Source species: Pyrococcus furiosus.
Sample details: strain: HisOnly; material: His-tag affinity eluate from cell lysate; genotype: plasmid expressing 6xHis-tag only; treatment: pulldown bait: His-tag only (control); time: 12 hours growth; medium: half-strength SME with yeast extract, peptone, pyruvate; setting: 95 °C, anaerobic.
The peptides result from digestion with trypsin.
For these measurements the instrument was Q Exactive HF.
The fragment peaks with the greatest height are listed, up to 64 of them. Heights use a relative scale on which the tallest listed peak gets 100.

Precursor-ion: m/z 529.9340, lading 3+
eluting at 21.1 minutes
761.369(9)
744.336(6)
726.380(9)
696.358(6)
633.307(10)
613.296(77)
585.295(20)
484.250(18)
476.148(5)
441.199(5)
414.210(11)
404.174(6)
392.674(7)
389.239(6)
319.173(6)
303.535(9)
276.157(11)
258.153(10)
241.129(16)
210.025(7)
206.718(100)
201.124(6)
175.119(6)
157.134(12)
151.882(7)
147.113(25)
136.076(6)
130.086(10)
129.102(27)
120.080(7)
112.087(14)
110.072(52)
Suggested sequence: TRPEELTQEDIEK 99%
Molecular formula: C66H110N18O27 | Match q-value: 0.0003 | Residues whose order the peaks leave open: T1-R2, P3-E4, E9-D10
Annotation:
| m/z | ion |
|---|---|
| 112.09 | Imm-R-NH3 |
| 129.10 | y1-H2O |
| 130.09 | y1-NH3 |
| 147.11 | y1 |
| 241.13 | b2-NH3 |
| 258.15 | b2 |
| 276.16 | y2 |
| 389.24 | y3 |
| 414.21 | b7 2+ |
| 484.25 | b4 |
| 585.30 | a5 |
| 613.30 | b5 |
| 633.31 | y5 |
| 726.38 | b6 |
| 744.34 | y6-NH3 |
| 761.37 | y6 |